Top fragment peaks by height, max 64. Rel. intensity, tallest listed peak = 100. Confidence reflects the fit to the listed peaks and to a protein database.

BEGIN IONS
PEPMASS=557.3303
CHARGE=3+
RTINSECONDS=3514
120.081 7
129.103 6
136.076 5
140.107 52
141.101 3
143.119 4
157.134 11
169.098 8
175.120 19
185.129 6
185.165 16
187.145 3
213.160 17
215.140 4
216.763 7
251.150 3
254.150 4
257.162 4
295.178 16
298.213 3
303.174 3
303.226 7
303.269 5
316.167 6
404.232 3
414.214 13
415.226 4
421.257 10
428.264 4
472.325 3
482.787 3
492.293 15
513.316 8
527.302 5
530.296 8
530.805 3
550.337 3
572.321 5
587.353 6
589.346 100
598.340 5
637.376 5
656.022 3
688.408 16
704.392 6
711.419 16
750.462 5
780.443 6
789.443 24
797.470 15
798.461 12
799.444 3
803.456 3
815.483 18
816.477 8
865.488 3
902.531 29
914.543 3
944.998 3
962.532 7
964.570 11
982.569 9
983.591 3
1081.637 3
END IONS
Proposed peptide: IYHLK[Propionyl]SK[Propionyl]VPAFVR
Confidence: 0.90
Mods: propionylation on K5 and propionylation on K7
Formula: C81H128N20O18
Monoisotopic mass: 1668.9715 Da
Mass error: -1.5 ppm
Cleavages seen: 9 of 12
Organism: Homo sapiens
Residues whose order the peaks leave open: I1-H3, F11-V12
Peak labels:
- 120.081: imm F
- 136.076: imm Y
- 141.101: int PA-CO
- 169.098: int PA
- 175.120: y1
- 251.150: int HL
- 257.162: y2-NH3
- 295.178: y5++
- 298.213: int LK[Propionyl]
- 316.167: int PAF
- 404.232: y3-NH3
- 414.214: b3
- 421.257: y3
- 428.264: y7-NH3++
- 482.787: b7-H2O++
- 492.293: y4
- 527.302: b4
- 572.321: y5-NH3
- 589.346: y5
- 598.340: int YHLK[Propionyl]
- 688.408: y6
- 711.419: b5
- 780.443: b6-H2O
- 798.461: b6
- 964.570: b7-H2O
- 982.569: b7
- 1081.637: b8

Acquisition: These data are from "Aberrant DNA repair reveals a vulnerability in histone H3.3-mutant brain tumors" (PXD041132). The sample material stems from Homo sapiens. The sample: strain: U2OS; material: cells (histone gel bands from total extract). Enzyme used for proteolysis: trypsin. Instrument: Q Exactive HF; fragmentation: HCD.